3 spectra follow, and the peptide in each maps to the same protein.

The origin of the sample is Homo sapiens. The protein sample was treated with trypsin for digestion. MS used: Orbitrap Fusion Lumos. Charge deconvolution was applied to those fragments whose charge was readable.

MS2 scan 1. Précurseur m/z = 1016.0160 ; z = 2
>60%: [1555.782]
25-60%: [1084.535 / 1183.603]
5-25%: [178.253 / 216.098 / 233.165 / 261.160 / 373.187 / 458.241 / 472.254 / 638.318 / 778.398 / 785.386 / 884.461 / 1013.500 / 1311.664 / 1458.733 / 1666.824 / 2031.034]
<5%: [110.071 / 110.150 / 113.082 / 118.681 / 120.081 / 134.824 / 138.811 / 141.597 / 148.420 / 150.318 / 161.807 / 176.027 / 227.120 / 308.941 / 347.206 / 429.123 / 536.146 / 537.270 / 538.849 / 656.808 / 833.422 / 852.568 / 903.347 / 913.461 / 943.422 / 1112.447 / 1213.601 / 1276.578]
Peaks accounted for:
- y5, 537.270
- y6, 638.318
- y7, 785.386
- y8, 884.461
- y9, 1013.500
- y10, 1084.535
- y11, 1183.603
- y12, 1311.664
- y13, 1458.733
- y14, 1555.782
- y14++, 778.398
- b2, 261.160
- y15-NH3, 1666.824
- y15-H2O++, 833.422
- b4-H2O, 458.241
- a2, 233.165
- prec, 2031.034
- int(SQ), 216.098
- int(QPF), 373.187
- int(PFQV), 472.254
- H immonium, 110.071
- F immonium, 120.081
Proposed sequence: FLSQPFQVAEVFTGHMGK(+8)
ID confidence: 99%

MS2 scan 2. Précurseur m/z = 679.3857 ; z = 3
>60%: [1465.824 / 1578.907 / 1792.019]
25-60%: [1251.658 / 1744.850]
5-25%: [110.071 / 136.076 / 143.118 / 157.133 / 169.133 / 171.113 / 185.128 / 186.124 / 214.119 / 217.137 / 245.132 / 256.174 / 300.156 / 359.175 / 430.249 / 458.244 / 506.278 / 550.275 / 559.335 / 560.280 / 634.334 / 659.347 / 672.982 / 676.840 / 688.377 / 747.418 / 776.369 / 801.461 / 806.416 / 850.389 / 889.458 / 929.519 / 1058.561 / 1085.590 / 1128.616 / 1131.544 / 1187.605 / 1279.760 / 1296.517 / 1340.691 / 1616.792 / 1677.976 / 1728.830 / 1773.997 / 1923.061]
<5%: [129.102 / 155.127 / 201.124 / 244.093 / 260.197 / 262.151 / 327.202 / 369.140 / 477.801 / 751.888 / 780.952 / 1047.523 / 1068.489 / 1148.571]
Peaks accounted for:
- y1, 155.127
- y2, 256.174
- y8++, 477.801
- y11, 1279.760
- y13, 1465.824
- y14, 1578.907
- y15, 1677.976
- y16, 1792.019
- y17, 1923.061
- b2, 245.132
- b3, 359.175
- b4, 458.244
- y14-H2O++, 780.952
- y16-H2O, 1773.997
- a2, 217.137
- a4, 430.249
- int(IG-CO), 143.118
- int(IG), 171.113
- int(NV-CO), 186.124
- int(NV), 214.119
- int(IGE), 300.156
- int(NVI), 327.202
Proposed sequence: IMNVIGEPIDER(+10)GPIK(+8)TK(+8)
ID confidence: 99%

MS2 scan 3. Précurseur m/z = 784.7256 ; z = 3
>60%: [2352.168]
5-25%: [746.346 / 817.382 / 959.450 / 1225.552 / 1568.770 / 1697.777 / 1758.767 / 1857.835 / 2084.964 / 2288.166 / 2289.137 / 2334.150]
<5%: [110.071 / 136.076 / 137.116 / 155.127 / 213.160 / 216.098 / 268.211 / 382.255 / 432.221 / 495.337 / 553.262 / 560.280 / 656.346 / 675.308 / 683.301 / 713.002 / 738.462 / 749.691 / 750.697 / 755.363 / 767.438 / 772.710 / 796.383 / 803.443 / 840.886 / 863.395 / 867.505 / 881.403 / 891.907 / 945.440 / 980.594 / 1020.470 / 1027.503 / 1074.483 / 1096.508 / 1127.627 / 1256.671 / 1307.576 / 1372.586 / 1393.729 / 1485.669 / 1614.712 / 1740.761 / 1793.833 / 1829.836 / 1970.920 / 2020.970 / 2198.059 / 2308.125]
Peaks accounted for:
- y1, 155.127
- y2, 268.211
- y3, 382.255
- y4, 495.337
- y7, 738.462
- y8, 867.505
- y9, 980.594
- y10, 1127.627
- y11, 1256.671
- y12, 1393.729
- b6, 683.301
- b7, 796.383
- b8, 959.450
- b9, 1096.508
- b10, 1225.552
- b11, 1372.586
- b12, 1485.669
- b13, 1614.712
- b15, 1758.767
- b16, 1857.835
- b17, 1970.920
- b18, 2084.964
- b19, 2198.059
- y1-H2O, 137.116
- b15-H2O, 1740.761
- b16-CH4SO, 1793.833
- b18-CH4SO, 2020.970
- a16, 1829.836
- prec, 2352.168
- H immonium, 110.071
- Y immonium, 136.076
Proposed sequence: TR(+10)EGNDLYHEM(ox)IESGVINLK(+8)
ID confidence: 99%

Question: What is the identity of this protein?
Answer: ATP synthase F(1) complex subunit beta, mitochondrial (ATP5F1B, P06576).

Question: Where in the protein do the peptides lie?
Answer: IMNVIGEPIDERGPIKTK (144-161), TREGNDLYHEMIESGVINLK (240-259), FLSQPFQVAEVFTGHMGK (463-480).

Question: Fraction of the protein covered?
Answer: 56 of 529 residues; coverage 11%.